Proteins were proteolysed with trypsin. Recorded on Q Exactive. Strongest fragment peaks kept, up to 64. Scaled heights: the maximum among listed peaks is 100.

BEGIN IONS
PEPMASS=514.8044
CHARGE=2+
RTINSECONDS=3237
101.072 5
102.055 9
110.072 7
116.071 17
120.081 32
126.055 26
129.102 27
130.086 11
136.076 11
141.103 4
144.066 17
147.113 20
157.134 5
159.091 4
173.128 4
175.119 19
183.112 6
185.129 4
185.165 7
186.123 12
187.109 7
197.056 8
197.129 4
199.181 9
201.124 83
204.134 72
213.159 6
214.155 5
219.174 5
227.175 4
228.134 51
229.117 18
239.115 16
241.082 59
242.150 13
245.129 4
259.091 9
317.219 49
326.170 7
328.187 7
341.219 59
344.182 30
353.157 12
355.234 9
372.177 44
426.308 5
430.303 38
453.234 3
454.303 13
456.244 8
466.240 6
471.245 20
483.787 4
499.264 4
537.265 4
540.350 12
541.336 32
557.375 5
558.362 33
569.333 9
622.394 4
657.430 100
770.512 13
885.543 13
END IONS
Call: (ac)-TDIVQLLGK - 0.99
Precursor mass error: +2.8 ppm
Matched intensity: 79%
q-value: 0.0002
Precursor neutral mass: 1027.594 Da
Peak identities: 657.43 = y6 | 201.12 = internal DI-CO | 204.13 = y2 | 341.22 = internal IVQ | 241.08 = b2-H2O | 228.13 = internal VQ | 317.22 = y3 | 372.18 = b3 | 430.30 = y4 | 558.36 = y5 | 541.34 = y5-NH3 | 344.18 = a3 | 129.10 = y1-H2O | 147.11 = y1 | 471.25 = b4 | 229.12 = internal DI | 116.07 = a1 | 144.07 = b1 | 885.54 = y8 | 770.51 = y7 | 454.30 = internal IVQL | 242.15 = internal QL | 186.12 = y2-H2O | 130.09 = y1-NH3 | 259.09 = b2 | 199.18 = internal LL-CO | 355.23 = internal QLL | 456.24 = internal DIVQ | 187.11 = y2-NH3 | 328.19 = internal DIV | 185.17 = internal IV-CO | 213.16 = internal IV | 214.16 = internal QL-CO | 101.07 = Imm-Q | 227.18 = internal LL | 453.23 = b4-H2O